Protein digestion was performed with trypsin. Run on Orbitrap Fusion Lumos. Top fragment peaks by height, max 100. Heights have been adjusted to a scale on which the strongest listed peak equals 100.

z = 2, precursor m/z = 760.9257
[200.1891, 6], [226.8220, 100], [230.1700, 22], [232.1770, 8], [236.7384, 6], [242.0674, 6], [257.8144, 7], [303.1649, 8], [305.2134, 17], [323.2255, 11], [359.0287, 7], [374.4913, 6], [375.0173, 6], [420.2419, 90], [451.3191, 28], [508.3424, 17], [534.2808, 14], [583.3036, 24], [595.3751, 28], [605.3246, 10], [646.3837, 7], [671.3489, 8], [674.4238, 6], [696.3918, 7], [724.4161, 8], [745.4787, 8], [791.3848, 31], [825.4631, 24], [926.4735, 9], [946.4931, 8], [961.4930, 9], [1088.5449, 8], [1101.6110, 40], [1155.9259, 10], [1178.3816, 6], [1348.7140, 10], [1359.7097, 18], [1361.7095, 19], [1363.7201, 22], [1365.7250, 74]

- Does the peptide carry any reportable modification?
  Yes, it bears a TMTpro tag on the N-terminus, deamidation on N1 and a TMTpro tag on K8.

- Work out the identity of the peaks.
  451.3191 y_1 +K(tmtpro); 508.3424 y_2 +G; 595.3751 y_3 +S; 724.4161 y_4 +E; 825.4631 y_5 +T; 1101.6110 y_7 +YI; 420.2419 b_1 +(tmtpro)-N(deam); 583.3036 b_2 +Y; 696.3918 b_3 +I; 926.4735 b_5 +TE; 305.2134 cleaved tag

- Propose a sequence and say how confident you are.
  (tmtpro)-N(deam)YITESGK(tmtpro)
Match confidence: 99%

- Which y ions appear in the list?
  y1, y2, y3, y4, y5 and y7.